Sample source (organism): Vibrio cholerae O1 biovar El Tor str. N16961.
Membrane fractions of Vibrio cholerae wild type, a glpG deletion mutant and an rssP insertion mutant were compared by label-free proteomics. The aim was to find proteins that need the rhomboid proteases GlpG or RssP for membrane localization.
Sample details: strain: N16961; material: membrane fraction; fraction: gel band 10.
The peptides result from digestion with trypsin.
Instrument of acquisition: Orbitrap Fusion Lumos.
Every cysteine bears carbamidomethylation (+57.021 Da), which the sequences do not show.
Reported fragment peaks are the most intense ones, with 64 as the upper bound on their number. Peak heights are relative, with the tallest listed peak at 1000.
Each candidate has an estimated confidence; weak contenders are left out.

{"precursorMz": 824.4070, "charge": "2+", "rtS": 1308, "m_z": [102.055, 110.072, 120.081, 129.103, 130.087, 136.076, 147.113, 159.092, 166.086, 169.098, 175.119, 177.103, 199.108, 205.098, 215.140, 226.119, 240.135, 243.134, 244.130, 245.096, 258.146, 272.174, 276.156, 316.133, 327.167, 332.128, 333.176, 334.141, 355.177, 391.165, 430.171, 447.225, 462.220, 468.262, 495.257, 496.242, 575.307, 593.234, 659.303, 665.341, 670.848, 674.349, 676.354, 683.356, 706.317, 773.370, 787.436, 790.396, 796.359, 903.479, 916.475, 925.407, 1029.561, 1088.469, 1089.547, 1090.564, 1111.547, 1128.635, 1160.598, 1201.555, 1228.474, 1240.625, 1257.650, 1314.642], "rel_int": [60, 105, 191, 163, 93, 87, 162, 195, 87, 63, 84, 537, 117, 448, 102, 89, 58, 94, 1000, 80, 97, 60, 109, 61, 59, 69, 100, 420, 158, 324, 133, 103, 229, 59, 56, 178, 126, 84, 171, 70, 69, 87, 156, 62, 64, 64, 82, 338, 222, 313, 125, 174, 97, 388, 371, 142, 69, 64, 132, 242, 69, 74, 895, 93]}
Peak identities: 147.113 (y1 +K) | 276.156 (y2 +E) | 462.220 (y4 +GE) | 575.307 (y5 +L) | 676.354 (y6 +T) | 790.396 (y7 +N) | 903.479 (y8 +I) | 1160.598 (y10 +AW) | 1257.650 (y11 +P) | 244.130 (b3 +SGV) | 391.165 (b4 +M(ox)) | 129.103 (y1-H2O) | 130.087 (y1-NH3) | 258.146 (y2-H2O) | 773.370 (y7-NH3) | 1240.625 (y11-NH3) | 226.119 (b3-H2O) | 327.167 (b4-CH4SO) | 495.257 (b6-CH4SO) | 169.098 (PA internal) | 215.140 (TL internal) | 245.096 (M(ox)P internal) | 316.133 (M(ox)PA internal) | 355.177 (PAW internal) | 468.262 (PAWI internal) | 683.356 (PAWINT internal) | 102.055 (imm. E) | 159.092 (imm. W)
Top candidate: SGVM(ox)PAWINTLGEEK, 0.99
Mods: oxidation on M4
Theoretical neutral mass: 1646.7974 Da
Matched intensity: 49%
Protein: Cbb3-type cytochrome c oxidase subunit (VC_1439, Q9KS22)
Protein positions: 295-309
Organism: Vibrio cholerae
Precursor neutral mass: 1646.799 Da
Probable second peptide in the scan: HSIM(ox)ENQMDGSVVLEITAETPR, 3+, precursor 825.06. Ions: 175.119 (y1) | 272.174 (y2) | 674.349 (y6) | 787.436 (y7) | 916.475 (y8) | 1029.561 (y9) | 1128.635 (y10)